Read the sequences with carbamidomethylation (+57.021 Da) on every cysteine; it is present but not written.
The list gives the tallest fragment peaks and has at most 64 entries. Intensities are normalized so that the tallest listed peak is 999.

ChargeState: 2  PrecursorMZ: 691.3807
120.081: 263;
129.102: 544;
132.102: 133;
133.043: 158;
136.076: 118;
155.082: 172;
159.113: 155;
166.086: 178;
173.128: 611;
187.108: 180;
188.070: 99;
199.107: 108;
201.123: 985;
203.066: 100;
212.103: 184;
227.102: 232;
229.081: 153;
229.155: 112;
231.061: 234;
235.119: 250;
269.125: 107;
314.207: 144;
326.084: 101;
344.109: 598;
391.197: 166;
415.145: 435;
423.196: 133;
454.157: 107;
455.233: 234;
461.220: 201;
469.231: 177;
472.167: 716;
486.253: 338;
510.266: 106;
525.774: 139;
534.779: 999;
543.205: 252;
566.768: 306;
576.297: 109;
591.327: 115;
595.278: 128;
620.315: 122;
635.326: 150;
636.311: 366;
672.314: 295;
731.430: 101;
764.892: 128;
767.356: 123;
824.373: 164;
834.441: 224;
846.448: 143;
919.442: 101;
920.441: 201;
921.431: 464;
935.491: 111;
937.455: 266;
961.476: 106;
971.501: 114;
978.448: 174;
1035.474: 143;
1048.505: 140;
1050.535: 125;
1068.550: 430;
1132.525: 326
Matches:
#1 SLLPHEQKMSVL (99%)
Chemical formula: C61H104N16O18S
Calculated monoisotopic mass: 1380.7435 Da
Mass error: +2.4 ppm
Share of listed intensity explained: 30%
Cleavages seen: 6 of 11
Protein match: Pre-rRNA-processing protein TSR1 homolog (TSR1, Q2NL82)
Location: 583-594
Neutral mass: 1380.747 Da
Residues whose order the peaks leave open: S1-L2, E6-S10
Ions assigned:
y1 132.102
y7 834.441
y8 971.501
y8(2+) 486.253
y9 1068.550
y9(2+) 534.779
y10(2+) 591.327
b2 201.123
b3 314.207
b10(2+) 576.297
y9-18 1050.535
y9-18(2+) 525.774
a2 173.128
internal PHEQK 620.315

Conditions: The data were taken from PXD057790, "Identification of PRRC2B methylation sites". The sample under study is from Homo sapiens. Recorded for this sample: strain: HEK 293T; extract: chymotrypsin digest. Digestion of the proteins employed chymotrypsin. Acquisition: HCD on Q Exactive.